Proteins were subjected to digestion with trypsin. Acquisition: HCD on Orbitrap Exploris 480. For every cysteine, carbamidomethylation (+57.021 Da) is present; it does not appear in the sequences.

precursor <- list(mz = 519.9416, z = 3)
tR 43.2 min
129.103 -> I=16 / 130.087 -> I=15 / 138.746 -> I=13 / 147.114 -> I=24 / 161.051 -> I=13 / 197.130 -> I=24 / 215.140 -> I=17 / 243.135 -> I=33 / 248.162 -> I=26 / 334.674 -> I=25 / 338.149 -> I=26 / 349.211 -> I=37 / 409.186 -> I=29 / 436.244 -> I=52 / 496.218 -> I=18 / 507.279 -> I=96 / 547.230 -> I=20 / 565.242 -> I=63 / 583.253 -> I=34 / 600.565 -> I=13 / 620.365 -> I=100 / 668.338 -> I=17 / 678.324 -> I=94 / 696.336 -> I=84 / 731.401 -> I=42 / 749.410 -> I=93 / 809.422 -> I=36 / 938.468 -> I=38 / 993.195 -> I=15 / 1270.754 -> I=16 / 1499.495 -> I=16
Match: AEHASSLLELASTTK [0.99]
Modifications: none
Formula: C66H112N18O25
Calculated monoisotopic mass: 1556.8046 Da
Matched intensity: 87%
Bond coverage: 12 of 14
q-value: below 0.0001
Labelled peaks:
129.103 y1-18
130.087 y1-17
147.114 y1
215.140 internal LE-28
243.135 internal LE
248.162 y2
338.149 b3
349.211 y3
409.186 b4
436.244 y4
496.218 b5
507.279 y5
565.242 b6-18
583.253 b6
620.365 y6
668.338 a7
678.324 b7-18
696.336 b7
731.401 y7-18
749.410 y7
809.422 b8
938.468 b9